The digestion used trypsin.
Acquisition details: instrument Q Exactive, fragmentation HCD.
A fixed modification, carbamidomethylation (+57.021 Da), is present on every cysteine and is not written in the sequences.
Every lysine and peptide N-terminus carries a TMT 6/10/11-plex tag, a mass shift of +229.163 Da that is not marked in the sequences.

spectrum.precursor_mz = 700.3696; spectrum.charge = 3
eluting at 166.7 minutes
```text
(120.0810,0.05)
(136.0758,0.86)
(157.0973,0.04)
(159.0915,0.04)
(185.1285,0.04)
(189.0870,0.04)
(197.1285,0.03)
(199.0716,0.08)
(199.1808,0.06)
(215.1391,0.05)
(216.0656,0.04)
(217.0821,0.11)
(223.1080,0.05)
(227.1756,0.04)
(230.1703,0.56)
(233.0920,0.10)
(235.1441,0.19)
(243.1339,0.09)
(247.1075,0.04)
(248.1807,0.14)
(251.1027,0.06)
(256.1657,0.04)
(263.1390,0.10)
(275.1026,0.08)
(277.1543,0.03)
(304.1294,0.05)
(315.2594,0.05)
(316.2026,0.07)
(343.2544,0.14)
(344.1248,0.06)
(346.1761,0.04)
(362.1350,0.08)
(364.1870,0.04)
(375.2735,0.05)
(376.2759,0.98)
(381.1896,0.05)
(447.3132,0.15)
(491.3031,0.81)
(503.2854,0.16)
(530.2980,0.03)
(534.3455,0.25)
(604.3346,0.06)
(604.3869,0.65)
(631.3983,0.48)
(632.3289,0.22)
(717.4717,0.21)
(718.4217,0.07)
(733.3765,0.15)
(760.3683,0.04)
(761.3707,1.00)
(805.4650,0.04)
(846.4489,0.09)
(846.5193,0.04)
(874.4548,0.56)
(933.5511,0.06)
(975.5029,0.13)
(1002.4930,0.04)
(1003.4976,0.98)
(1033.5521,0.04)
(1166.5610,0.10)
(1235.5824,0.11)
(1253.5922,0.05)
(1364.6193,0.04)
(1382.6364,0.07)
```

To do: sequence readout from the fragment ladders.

Precursor m/z = 700.3696, charge = 3+, neutral mass = 2098.087 Da.

y series, C-terminal residue first, counted from water plus a proton (19.018):
y1 376.2759: +357.2581 = K(+229.16)
y2 491.3031: +115.0272 = D
y3 604.3869: +113.0838 = L/I
y4 717.4717: +113.0848 = L/I
y5 846.5193: +129.0476 = E
y6 933.5511: +87.0318 = S
From the last y ion to the intact peptide (MH+): 1165.54 = residues left unassigned

With a proton (1.007) as the starting point, the b ladder from the N-terminus reads:
b1 343.2544: +342.2471 = L/I with the terminal +229.16
b2 503.2854: +160.0310 = C(+57.02)
b3 632.3289: +129.0435 = E
b4 761.3707: +129.0418 = E
b5 874.4548: +113.0841 = L/I
b6 1003.4976: +129.0428 = E
b7 1166.5610: +163.0634 = Y
b8 1253.5922: +87.0312 = S
b9 1382.6364: +129.0442 = E

Calculated mass 2098.091 Da; matched peptide LCEELEYSELLDK. The steps do not tell L from I, so the letters chosen there are not shown by the ladders.

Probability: 99%
Explained peaks:
Imm-Y	136.0758
int(SE-CO)	189.0870
int(SE-H2O)	199.0716
int(LL-CO)	199.1808
int(EL-CO)	215.1391
int(SE)	217.0821
int(YS-CO)	223.1080
int(LL)	227.1756
cleaved tag	230.1703
int(YS-H2O)	233.0920
int(EL)	243.1339
int(YS)	251.1027
a1	315.2594
b1	343.2544
y1	376.2759
y2	491.3031
b2	503.2854
a3	604.3346
y3	604.3869
b3	632.3289
y4	717.4717
a4	733.3765
b4	761.3707
y5	846.5193
b5	874.4548
y6	933.5511
a6	975.5029
b6	1003.4976
b7	1166.5610
b8-H2O	1235.5824
b8	1253.5922
b9-H2O	1364.6193
b9	1382.6364